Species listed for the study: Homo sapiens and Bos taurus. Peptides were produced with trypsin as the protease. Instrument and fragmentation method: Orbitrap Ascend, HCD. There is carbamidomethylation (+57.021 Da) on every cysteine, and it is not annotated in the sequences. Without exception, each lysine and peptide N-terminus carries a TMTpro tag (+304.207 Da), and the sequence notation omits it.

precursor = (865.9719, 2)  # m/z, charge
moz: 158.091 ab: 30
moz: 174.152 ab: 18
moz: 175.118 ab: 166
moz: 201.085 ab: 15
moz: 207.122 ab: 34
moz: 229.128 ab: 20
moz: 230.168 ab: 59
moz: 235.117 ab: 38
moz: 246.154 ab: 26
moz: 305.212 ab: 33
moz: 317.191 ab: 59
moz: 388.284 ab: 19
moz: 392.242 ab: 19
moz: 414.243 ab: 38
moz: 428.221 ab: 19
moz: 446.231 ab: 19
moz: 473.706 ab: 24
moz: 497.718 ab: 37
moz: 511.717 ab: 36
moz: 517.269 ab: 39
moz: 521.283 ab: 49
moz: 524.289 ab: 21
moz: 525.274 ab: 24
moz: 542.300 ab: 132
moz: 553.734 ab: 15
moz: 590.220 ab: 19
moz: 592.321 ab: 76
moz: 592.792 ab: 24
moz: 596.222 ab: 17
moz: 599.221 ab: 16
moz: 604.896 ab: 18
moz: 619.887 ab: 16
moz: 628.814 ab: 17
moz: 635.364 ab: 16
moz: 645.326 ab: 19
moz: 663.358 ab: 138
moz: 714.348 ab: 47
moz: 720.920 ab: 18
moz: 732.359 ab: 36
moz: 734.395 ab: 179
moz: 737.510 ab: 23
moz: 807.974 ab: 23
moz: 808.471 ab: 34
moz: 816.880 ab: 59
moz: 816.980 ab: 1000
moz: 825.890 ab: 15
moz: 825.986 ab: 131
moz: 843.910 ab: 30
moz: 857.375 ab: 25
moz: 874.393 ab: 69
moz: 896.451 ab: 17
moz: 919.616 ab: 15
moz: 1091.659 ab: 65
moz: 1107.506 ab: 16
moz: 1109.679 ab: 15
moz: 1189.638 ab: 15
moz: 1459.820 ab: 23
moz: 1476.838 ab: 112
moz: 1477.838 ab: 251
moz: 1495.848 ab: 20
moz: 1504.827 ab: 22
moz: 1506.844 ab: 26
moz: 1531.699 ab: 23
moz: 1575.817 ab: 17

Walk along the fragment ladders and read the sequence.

The 2+ precursor at m/z 865.9719 corresponds to a neutral mass of 1729.929 Da.

Series: y; read from: C-terminus; start: water plus a proton (19.018):
y1 175.118: +156.100 = R
y2 246.154: +71.036 = A
y3 317.191: +71.037 = A
y4 414.243: +97.052 = P
y5 542.300: +128.057 = Q
y7 714.348: +172.048 = possibly D + G (order not shown)
Last y -> MH+ (whole peptide): 1016.59 = an unread stretch

With a proton (1.007) as the starting point, the b ladder from the N-terminus reads:
b1 737.510: +736.503 = K(+304.21) with the terminal +304.21
b? 1189.638: +452.128 = an unread stretch

Between the cleavages of b 737.510 and y 714.348, by the precursor mass: 280.09 = an unread stretch

So far the sequence reads K<gap 280.09><gap 172.048>QPAAR, with masses in place of the unread parts.

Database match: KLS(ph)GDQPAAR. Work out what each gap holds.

- LS(ph): calculated 280.082, observed 280.09
- GD: calculated 172.048, observed 172.048
Whole peptide: calculated 1729.937 Da, measured 1729.929.

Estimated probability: 0.99
Annotation: 816.980 -> precursor-H3PO4++ | 734.395 -> b8-H2O++ | 175.118 -> y1+ | 542.300 -> y5+ | 1091.659 -> b5-H3PO4+ | 317.191 -> y3+ | 714.348 -> y7+ | 414.243 -> y4+ | 497.718 -> y9++ | 305.212 -> cleaved tag | 158.091 -> y1-NH3+ | 246.154 -> y2+ | 525.274 -> y5-NH3+ | 737.510 -> b1+ | 229.128 -> y2-NH3+ | 896.451 -> y9-H3PO4+ | 919.616 -> b3-H3PO4+ | 1189.638 -> b5+